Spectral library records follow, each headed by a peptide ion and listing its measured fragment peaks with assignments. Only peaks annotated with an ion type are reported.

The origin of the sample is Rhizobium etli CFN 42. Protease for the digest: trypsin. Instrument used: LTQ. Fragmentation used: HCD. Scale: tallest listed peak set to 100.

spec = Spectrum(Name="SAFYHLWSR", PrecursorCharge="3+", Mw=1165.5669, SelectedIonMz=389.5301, moz=[110.072, 120.081, 131.082, 136.076, 158.093, 159.077, 175.119, 191.118, 219.113, 223.156, 245.125, 251.151, 262.152, 273.136, 300.171, 301.130, 349.691, 414.214, 422.711, 431.225, 448.199, 448.232, 504.758, 561.316, 698.375, 861.437], intensity=[60, 89, 100, 48, 9, 19, 75, 15, 6, 17, 5, 23, 11, 10, 4, 24, 82, 7, 5, 20, 15, 63, 6, 97, 63, 20], assignment=["imm(H)", "imm(F)", "a2", "imm(Y)", "y1-NH3", "b2", "y1", "int. AF-CO", "int. AF", "int. HL-CO", "y2-NH3", "int. HL", "y2", "int. YH-CO", "int. LW", "int. YH", "y5++", "int. YHL", "y6-NH3++", "y6++", "int. FYH", "y3", "y7++", "y4", "y5", "y6"])
Chance of being right: 99%

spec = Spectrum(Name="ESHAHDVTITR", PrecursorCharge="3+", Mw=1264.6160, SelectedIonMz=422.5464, moz=[110.072, 158.093, 175.119, 181.109, 187.145, 189.088, 199.071, 209.104, 215.140, 225.099, 253.094, 259.141, 272.617, 276.167, 324.131, 330.131, 336.131, 339.136, 379.665, 389.252, 407.167, 416.544, 425.178, 461.192, 472.287, 490.299, 525.280, 544.228, 589.369, 659.255, 677.265, 704.395, 841.451, 912.488], intensity=[58, 6, 39, 8, 9, 5, 4, 18, 5, 5, 6, 16, 26, 26, 7, 65, 14, 9, 5, 40, 13, 5, 5, 7, 5, 100, 10, 13, 25, 26, 13, 21, 9, 5], assignment=["imm(H)", "y1-NH3", "y1", "int. HA-CO", "int. TI-CO", "a2", "b2-H2O", "int. HA", "int. TI", "int. SH", "int. HD", "y2-NH3", "b5-H2O++", "y2", "int. AHD", "b6-H2O++", "b3-H2O", "b6++", "b7-H2O++", "y3", "b4-H2O", "precursor-H2O+++", "b4", "int. HAHD", "y4-H2O", "y4", "y9++", "b5-H2O", "y5", "b6-H2O", "b6", "y6", "y7", "y8"])
Chance of being right: 99%

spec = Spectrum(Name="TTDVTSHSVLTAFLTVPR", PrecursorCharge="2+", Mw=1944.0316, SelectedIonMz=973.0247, moz=[110.072, 175.119, 272.173, 318.130, 585.373, 803.478, 829.369, 904.528, 910.430, 928.442, 964.025, 1017.614, 1041.522, 1116.681, 1203.713, 1340.775, 1427.811, 1528.866], intensity=[24, 48, 24, 25, 14, 20, 16, 35, 16, 13, 36, 56, 13, 45, 100, 42, 36, 29], assignment=["imm(H)", "y1", "y2", "b3", "y5", "y7", "b8", "y8", "b9-H2O", "b9", "precursor-H2O++", "y9", "b10", "y10", "y11", "y12", "y13", "y14"])
Chance of being right: 99%